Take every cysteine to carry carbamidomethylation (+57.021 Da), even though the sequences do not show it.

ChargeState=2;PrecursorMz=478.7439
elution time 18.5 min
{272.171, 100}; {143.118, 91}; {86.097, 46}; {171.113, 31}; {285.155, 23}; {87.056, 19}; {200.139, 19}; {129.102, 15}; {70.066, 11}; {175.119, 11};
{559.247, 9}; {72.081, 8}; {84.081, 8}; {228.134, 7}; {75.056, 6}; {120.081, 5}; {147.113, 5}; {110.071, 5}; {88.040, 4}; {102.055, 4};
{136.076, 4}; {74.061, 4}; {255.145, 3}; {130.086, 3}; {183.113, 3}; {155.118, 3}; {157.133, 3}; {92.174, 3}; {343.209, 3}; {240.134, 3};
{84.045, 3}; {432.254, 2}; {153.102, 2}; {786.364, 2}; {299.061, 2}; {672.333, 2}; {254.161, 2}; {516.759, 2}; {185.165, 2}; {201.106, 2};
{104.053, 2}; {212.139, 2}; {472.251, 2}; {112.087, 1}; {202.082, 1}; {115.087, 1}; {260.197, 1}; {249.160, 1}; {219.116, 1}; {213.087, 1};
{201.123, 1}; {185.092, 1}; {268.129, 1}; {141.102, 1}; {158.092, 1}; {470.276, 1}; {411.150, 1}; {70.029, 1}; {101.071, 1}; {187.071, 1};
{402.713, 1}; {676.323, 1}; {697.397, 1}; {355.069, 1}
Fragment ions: 70.066 imm(P), 86.097 imm(L/I), 87.056 imm(N), 88.040 imm(D), 112.087 imm(R-NH3), 143.118 a2, 153.102 b2-H2O, 158.092 y1-NH3, 171.113 b2, 175.119 y1, 185.092 internal-DP-CO, 200.139 internal-IN-CO, 213.087 internal-DP, 228.134 internal-IN, 254.161 y2-H2O, 255.145 y2-NH3, 268.129 b3-NH3, 272.171 y2, 285.155 b3, 559.247 y5, 672.333 y6
Sequence: GINLGDDPR, 0.99
Modified residues: none; Molecular formula: C39H65N13O15; Theoretical neutral mass: 955.4723 Da; Mass error: +1.0 ppm; Explained intensity: 76%; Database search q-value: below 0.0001; Species: Aliivibrio salmonicida; Observed mass: 955.473 Da; Residues the ladder does not order: G1-I2, G5-D7

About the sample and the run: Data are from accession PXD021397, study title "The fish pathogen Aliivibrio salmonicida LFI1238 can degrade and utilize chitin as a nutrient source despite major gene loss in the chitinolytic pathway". Source organism: Aliivibrio salmonicida LFI1238. Conditions of this sample: strain: LFI1238; medium: minimal medium with 1% beta-chitin as sole carbon source; time: mid-exponential phase. The digestion used trypsin. Spectra were recorded on Q Exactive using HCD fragmentation.